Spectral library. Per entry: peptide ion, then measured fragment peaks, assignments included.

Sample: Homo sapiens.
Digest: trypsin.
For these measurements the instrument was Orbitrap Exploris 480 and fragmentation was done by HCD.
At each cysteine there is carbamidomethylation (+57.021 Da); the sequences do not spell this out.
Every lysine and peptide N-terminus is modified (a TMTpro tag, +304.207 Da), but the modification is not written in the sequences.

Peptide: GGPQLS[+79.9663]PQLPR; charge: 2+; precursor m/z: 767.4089
#1 (175.12,53) y1+
#2 (226.12,47)
#3 (230.17,179)
#4 (232.18,48)
#5 (233.18,77)
#6 (255.15,69) y2-NH3+
#7 (272.17,152) y2+
#8 (305.21,236) whole tag
#9 (362.24,44) b1+
#10 (385.26,48) y3+
#11 (388.29,59)
#12 (419.26,65) b2+
#13 (448.27,49)
#14 (451.32,263)
#15 (463.30,169)
#16 (491.29,333)
#17 (526.30,68)
#18 (552.37,271)
#19 (610.37,458) y5+
#20 (619.35,180)
#21 (644.37,133) b4+
#22 (688.37,509)
#23 (706.38,111)
#24 (709.41,59)
#25 (709.97,43)
#26 (717.98,132)
#27 (718.42,999) prec-H3PO4++
#28 (718.48,294)
#29 (726.98,68)
#30 (727.42,531)
#31 (727.50,85)
#32 (748.49,583)
#33 (757.46,68) b5+
#34 (785.43,52)
#35 (817.51,146)
#36 (826.47,216) b6-H3PO4+
#37 (835.52,58)
#38 (844.48,46)
#39 (884.50,73)
#40 (928.55,83)
#41 (945.57,97)
#42 (985.53,45)
#43 (1017.59,46) y9-H3PO4+
#44 (1051.59,48) b8-H3PO4+
#45 (1074.61,43) y10-H3PO4+
#46 (1131.64,80)
#47 (1206.66,80)
#48 (1257.68,49)
#49 (1261.69,48)
#50 (1262.70,57)
#51 (1263.67,76)
#52 (1274.70,205)
#53 (1275.70,364)
#54 (1277.85,44)
#55 (1278.69,309)
#56 (1278.86,65)
#57 (1279.69,388)
#58 (1279.86,70)
#59 (1280.70,507)
#60 (1292.71,77)
#61 (1293.72,120)
#62 (1296.70,84)
#63 (1297.73,90)
#64 (1298.71,137)
Est. probability: 99%

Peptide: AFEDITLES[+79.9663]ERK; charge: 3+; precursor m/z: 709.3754
#1 (110.07,306)
#2 (120.08,135) imm(F)
#3 (136.08,103)
#4 (230.17,150)
#5 (233.18,114)
#6 (304.21,84) y2++
#7 (305.21,294) whole tag
#8 (323.23,76)
#9 (352.69,148)
#10 (368.74,116) y3++
#11 (376.25,238) b1+
#12 (388.29,139)
#13 (403.21,91)
#14 (403.25,94) y4-H3PO4++
#15 (433.26,77)
#16 (434.26,266)
#17 (451.32,353) y1+
#18 (452.28,75)
#19 (472.23,112)
#20 (481.24,118)
#21 (523.32,92) b2+
#22 (562.29,76)
#23 (569.33,146)
#24 (577.30,127)
#25 (596.32,231)
#26 (597.32,595)
#27 (610.81,186)
#28 (631.38,169) y8-H3PO4++
#29 (650.82,74)
#30 (652.36,76) b3+
#31 (676.71,450) prec-H3PO4+++
#32 (677.05,999) prec-H3PO4+++ isotope
#33 (682.41,115)
#34 (682.72,75)
#35 (683.05,113)
#36 (691.40,75)
#37 (767.39,534) b4+
#38 (798.42,158)
#39 (805.41,78)
#40 (827.45,78)
#41 (862.97,74)
#42 (880.48,106)
#43 (925.99,89)
#44 (927.49,70)
#45 (928.50,99)
#46 (934.00,184)
#47 (934.50,522)
#48 (937.51,487)
#49 (944.01,102)
#50 (981.52,101) b6+
#51 (1026.51,90)
#52 (1047.62,87) y6-H3PO4+
#53 (1123.57,168)
#54 (1148.66,176) y7-H3PO4+
#55 (1220.62,209)
#56 (1261.75,87) y8-H3PO4+
#57 (1376.77,74) y9-H3PO4+
#58 (1653.88,68)
#59 (1705.85,86)
#60 (1706.84,130)
#61 (1707.85,197)
#62 (1714.88,92)
#63 (1716.90,98)
#64 (1717.89,131)
Est. probability: 99%